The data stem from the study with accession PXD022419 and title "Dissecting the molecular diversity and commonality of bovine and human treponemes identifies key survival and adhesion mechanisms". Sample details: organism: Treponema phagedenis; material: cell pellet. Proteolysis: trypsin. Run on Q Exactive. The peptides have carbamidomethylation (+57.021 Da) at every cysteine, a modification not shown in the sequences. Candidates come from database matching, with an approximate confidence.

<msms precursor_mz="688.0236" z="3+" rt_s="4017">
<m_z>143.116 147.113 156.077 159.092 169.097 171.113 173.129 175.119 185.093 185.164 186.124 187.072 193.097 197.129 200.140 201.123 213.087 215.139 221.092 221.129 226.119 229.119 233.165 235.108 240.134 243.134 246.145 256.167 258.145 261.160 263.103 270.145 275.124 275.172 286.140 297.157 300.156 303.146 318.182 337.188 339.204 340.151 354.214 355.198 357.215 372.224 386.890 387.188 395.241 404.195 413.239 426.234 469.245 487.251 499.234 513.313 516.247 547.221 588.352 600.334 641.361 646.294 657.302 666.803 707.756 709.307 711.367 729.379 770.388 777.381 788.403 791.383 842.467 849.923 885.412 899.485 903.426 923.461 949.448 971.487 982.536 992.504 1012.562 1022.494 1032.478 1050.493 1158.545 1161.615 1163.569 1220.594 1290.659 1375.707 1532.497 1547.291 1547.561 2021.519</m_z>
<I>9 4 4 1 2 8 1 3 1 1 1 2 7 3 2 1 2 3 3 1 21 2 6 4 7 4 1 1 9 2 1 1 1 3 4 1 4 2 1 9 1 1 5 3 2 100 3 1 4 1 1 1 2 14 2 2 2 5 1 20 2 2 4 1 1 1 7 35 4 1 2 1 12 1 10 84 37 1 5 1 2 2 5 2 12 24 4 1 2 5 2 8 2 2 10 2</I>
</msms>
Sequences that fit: {"EKVCTGLDFLGLEIDPQK": "confident"}
Elemental formula: C91H148N22O30S
Monoisotopic mass: 2061.0452 Da
Precursor error: +1.8 ppm
Share of listed intensity explained: 80%
Bonds covered: 13 of 17
Protein match: Acetate kinase (ackA, A0A0B7H073)
Measured neutral mass: 2061.049 Da
Residues the ladder does not order: E1-K2, C4-L7
Identified fragments: 143.116 (int GL-CO), 147.113 (y_1), 171.113 (int GL), 185.093 (int DP-CO), 201.123 (int LD-CO), 213.087 (int DP), 215.139 (int LE-CO), 226.119 (int PQ), 229.119 (int LD), 233.165 (int FL-CO), 235.108 (int DF-CO), 240.134 (b_2-H2O), 243.134 (int LE), 258.145 (b_2), 261.160 (int FL), 263.103 (int DF), 275.172 (y_2), 286.140 (int GLD), 300.156 (int GLE), 318.182 (int FLG), 339.204 (b_3-H2O), 354.214 (y_3-H2O), 355.198 (y_3-NH3), 357.215 (b_3), 372.224 (y_3), 387.188 (int TGLD), 413.239 (int LGLE), 469.245 (y_4-H2O), 487.251 (y_4), 499.234 (b_4-H2O), 600.334 (y_5), 657.302 (b_6-H2O), 711.367 (y_6-H2O), 729.379 (y_6), 770.388 (b_7-H2O), 788.403 (b_7), 842.467 (y_7), 885.412 (b_8-H2O), 899.485 (y_8), 903.426 (b_8), 1012.562 (y_9), 1022.494 (a_9), 1032.478 (b_9-H2O), 1050.493 (b_9), 1163.569 (b_10), 1220.594 (b_11)